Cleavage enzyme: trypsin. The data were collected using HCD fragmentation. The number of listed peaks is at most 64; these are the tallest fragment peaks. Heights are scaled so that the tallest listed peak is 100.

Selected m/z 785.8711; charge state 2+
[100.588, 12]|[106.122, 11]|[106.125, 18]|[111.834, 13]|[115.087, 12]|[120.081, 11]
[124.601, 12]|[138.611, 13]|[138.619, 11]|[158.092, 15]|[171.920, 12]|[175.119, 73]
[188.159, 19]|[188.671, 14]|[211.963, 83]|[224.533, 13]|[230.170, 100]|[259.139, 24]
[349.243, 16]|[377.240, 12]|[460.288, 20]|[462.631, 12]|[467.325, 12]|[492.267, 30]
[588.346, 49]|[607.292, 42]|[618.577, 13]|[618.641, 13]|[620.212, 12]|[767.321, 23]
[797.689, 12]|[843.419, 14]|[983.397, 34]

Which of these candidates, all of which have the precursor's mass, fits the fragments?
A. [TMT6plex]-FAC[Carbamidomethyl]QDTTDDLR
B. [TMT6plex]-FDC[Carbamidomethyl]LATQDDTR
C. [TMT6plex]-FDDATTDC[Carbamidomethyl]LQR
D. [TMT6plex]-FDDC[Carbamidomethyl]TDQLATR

[TMT6plex]-FDDC[Carbamidomethyl]TDQLATR (D).

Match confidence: 99%
Ions assigned:
m/z 230.170: cleaved tag
m/z 175.119: y1
m/z 588.346: y5
m/z 607.292: b3
m/z 983.397: b6
m/z 492.267: b2
m/z 259.139: y2-NH3
m/z 767.321: b4
m/z 460.288: y4
m/z 349.243: a1
m/z 158.092: y1-NH3
m/z 377.240: b1
m/z 120.081: imm(F)